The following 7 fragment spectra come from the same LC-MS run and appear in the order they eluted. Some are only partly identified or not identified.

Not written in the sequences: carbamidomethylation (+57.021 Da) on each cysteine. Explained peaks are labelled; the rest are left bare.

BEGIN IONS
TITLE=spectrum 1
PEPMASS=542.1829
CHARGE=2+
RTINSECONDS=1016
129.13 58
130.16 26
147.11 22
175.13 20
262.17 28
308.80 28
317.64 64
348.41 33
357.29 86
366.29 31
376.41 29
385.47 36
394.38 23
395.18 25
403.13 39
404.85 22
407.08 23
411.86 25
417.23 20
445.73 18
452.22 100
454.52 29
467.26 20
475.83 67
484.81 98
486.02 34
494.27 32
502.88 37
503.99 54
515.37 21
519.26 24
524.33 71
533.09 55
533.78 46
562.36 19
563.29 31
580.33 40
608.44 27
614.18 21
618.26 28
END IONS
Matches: unassigned

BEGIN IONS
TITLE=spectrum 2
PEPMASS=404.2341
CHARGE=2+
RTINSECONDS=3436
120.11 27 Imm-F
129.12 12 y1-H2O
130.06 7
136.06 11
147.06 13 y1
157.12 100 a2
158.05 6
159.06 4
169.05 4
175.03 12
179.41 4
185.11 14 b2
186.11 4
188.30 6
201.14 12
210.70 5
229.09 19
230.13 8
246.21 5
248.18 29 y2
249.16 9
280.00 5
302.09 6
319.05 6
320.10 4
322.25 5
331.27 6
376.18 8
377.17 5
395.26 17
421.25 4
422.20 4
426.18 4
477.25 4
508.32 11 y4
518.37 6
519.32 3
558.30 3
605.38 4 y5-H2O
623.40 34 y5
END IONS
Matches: {"AIDLFTK": "90%"}
Modifications: none
Formula: C38H62N8O11
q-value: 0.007
Order not fixed by the main ion series: A1-I2, L4-F5

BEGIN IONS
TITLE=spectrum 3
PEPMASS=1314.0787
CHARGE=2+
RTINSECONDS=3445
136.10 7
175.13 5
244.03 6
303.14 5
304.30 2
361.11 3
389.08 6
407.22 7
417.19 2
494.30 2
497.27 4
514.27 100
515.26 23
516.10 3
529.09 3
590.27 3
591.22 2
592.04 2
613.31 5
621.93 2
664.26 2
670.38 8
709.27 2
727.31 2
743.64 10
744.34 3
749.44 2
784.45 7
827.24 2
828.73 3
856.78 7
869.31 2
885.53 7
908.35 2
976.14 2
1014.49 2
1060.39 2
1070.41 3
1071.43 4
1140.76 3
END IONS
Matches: no peptide assigned

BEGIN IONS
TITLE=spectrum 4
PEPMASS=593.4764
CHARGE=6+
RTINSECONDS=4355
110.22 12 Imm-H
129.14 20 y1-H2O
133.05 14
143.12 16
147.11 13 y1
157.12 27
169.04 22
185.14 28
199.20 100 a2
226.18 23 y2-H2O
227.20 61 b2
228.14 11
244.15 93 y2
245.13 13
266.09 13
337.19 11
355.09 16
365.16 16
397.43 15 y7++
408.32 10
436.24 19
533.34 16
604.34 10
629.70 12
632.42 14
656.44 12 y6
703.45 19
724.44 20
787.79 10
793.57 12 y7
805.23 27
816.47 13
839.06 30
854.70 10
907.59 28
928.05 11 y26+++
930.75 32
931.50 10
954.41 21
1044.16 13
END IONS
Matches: {"ILIAVGAHPAVPSCPGHEHGITSNEAFHLDAIPK": "60%"}

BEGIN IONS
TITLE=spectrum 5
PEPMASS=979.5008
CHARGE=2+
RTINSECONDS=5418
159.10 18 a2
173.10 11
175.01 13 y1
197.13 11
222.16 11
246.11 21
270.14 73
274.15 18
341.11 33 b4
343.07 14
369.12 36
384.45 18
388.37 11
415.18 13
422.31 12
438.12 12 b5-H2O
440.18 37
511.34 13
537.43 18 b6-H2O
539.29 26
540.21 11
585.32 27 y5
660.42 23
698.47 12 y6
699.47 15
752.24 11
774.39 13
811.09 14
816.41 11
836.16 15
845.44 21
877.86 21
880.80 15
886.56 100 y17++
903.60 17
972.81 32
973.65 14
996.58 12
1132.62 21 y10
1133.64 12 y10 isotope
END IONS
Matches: {"SVPGDVAVTGFDDLPLAER": "80%"}

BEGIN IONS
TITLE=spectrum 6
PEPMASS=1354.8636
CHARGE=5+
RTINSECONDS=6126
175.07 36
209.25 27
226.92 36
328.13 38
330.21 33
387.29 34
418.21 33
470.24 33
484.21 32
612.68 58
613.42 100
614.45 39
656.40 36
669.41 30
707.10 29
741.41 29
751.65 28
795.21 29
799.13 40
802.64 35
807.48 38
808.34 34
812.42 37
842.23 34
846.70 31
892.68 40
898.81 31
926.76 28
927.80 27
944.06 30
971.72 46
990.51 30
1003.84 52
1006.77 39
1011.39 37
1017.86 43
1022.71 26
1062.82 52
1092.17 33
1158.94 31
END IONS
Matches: none found

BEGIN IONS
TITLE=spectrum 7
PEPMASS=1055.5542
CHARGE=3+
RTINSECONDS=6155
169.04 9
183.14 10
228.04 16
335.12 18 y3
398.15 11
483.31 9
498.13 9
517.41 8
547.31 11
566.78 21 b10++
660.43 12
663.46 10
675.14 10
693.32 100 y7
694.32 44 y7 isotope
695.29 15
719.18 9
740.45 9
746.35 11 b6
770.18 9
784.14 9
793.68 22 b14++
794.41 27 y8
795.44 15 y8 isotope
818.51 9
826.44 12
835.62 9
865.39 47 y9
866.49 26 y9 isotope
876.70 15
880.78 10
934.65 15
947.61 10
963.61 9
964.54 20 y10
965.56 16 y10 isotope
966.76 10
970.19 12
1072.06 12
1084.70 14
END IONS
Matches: {"VNNYRVESIGIINLTTDANLVATPGGFGMK": "90%"}
Modifications: none
Formula: C139H226N38O44S
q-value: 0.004
Order not fixed by the main ion series: V1-V6, E7-G10, I11-L14, T15-L20, P24-F27, G28-K30

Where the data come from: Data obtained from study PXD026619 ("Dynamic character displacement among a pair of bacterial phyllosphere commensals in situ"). The study covers Rhizobium sp. Leaf68 and Sphingomonas sp. Leaf257. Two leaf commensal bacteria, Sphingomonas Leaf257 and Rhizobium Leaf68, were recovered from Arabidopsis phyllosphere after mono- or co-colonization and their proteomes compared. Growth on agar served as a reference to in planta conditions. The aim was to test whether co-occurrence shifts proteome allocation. Enzymatic digestion was performed using trypsin. The instrument in this experiment was Orbitrap Fusion; ions were fragmented by HCD. The fragment scans are low resolution (about ±0.5 m/z).